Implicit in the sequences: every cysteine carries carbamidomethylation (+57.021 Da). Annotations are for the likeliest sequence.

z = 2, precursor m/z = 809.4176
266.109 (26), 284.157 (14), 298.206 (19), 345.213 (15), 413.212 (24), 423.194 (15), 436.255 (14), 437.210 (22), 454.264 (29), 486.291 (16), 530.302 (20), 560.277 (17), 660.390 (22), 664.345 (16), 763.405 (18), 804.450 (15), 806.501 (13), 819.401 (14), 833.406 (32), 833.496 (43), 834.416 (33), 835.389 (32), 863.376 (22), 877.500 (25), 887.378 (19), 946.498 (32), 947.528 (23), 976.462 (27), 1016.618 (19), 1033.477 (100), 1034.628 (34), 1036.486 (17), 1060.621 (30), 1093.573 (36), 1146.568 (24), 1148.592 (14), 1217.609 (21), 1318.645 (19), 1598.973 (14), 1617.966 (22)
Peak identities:
1033.477	y9
454.264	b5-H2O
976.462	y8
1146.568	y10
413.212	y3
863.376	y7
1217.609	y11
1318.645	y12
560.277	y4
Potential peptides:
1. VTVTAIGIGDMFHEK (prob. 0.99)
Modified residues: none
Matched intensity: 29%
Cleavages seen: 8 of 14
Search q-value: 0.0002
Protein: Collagen alpha-2(VI) chain (COL6A2, P12110)
Residues: 752-766
Taxon: Homo sapiens
Specificity: one end was not made by the enzyme

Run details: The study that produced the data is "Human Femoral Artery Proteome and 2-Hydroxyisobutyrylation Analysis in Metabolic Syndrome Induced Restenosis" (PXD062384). Sample species: Homo sapiens. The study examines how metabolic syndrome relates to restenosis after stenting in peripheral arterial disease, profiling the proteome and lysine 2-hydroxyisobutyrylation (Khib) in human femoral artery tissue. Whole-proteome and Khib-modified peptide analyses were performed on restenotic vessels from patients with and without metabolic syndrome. Tissue ground in liquid nitrogen, lysed in Triton X-100 buffer with protease inhibitors, acetone precipitated, trypsin digested, reduced and alkylated, desalted on Strata X SPE; Khib peptide enrichment for the modification analysis; timsTOF Pro LC-MS/MS. Protein cleavage by trypsin. Spectra from timsTOF Pro. Fragment peaks have been charge-reduced to 1+ wherever their charge could be determined.